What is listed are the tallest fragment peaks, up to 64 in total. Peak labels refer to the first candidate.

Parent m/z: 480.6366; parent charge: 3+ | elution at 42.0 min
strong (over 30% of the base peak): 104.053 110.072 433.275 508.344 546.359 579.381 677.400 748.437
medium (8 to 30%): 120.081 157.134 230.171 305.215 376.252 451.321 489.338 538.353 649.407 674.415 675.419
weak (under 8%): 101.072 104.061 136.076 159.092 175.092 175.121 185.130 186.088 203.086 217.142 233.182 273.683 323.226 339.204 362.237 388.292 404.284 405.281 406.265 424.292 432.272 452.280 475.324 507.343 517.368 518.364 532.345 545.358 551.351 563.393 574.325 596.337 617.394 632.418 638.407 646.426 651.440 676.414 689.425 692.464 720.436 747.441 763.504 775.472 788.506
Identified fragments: y1 at 451.321 | y2 at 508.344 | y3 at 579.381 | y4 at 692.464 | y5 at 763.504 | b1 at 433.275 | b2 at 546.359 | b3 at 677.400 | b4 at 748.437 | a1 at 405.281 | a2 at 518.364 | a3 at 649.407 | int(AL-CO) at 157.134 | int(MA-CO) at 175.092 | int(AL) at 185.130 | int(MA) at 203.086 | immonium Q at 101.072 | immonium M at 104.053 | cleaved tag at 305.215
Possible identities: {"[TMTpro]-QLMALAGK[TMTpro]": "99%"}
Modifications: a TMTpro tag on the N-terminus and a TMTpro tag on K8; Precursor error: +3.7 ppm; Explained intensity: 68%; Measured neutral mass: 1438.888 Da; Order not fixed by the main ion series: none

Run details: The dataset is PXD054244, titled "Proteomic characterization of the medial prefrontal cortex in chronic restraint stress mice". This sample is of Mus musculus origin. Experimental condition: material: medial prefrontal cortex. Proteolysis: trypsin. Source instrument: Orbitrap Fusion Lumos.